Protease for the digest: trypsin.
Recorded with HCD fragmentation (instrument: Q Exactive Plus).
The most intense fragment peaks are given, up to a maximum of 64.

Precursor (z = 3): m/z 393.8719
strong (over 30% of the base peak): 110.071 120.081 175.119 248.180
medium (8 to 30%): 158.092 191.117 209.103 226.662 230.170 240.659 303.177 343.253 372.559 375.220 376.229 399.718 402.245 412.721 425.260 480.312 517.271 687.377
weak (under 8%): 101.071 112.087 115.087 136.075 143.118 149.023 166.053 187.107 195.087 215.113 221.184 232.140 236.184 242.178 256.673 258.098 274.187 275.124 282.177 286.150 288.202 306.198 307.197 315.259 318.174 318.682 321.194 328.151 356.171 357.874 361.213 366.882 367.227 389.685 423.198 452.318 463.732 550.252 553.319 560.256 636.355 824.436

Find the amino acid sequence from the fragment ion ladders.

In neutral form, the 3+ precursor at m/z 393.8719 has a mass of 1178.594 Da.

The y series is read from the C-terminus and starts from water plus a proton (19.018):
y1 175.119: +156.101 = R
y2 232.140: +57.021 = G
y3 303.177: +71.037 = A
y4 402.245: +99.068 = V
y5 517.271: +115.026 = D
y7 687.377: +170.106 = a gap consistent with A + V, or G + L/I
y8 824.436: +137.059 = H
From the end of the y ladder to the whole peptide (MH+): 355.17 = a gap, left open

Here is the b series, read from the N-terminus and starting from a proton (1.007):
b? 356.171: +355.164 = a gap, left open
b? 550.252: +194.081 = a gap consistent with G + H

b 550.252 plus y 687.377 differs from the neutral mass plus two protons by 57.02 = G
b 550.252 plus y 517.271 differs from the neutral mass plus two protons by 113.09 = L/I

The steps fix {355.164}HGLDVAGR, where a mass stands for residues that they leave open. Any L could be I.

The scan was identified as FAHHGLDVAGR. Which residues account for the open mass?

FAH weighs 355.164, for the gap of 355.164.
Total: 1178.594 Da calculated, 1178.594 Da from the precursor.

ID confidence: very strong
Fragment matches: 110.071 (imm. H); 112.087 (imm. R-17); 120.081 (imm. F); 158.092 (y1-17); 175.119 (y1); 191.117 (a2); 215.113 (y2-17); 232.140 (y2); 286.150 (y3-17); 303.177 (y3); 356.171 (b3); 389.685 (b7^2); 402.245 (y4); 412.721 (y8^2); 423.198 (HGLD internal); 517.271 (y5); 550.252 (b5); 687.377 (y7); 824.436 (y8)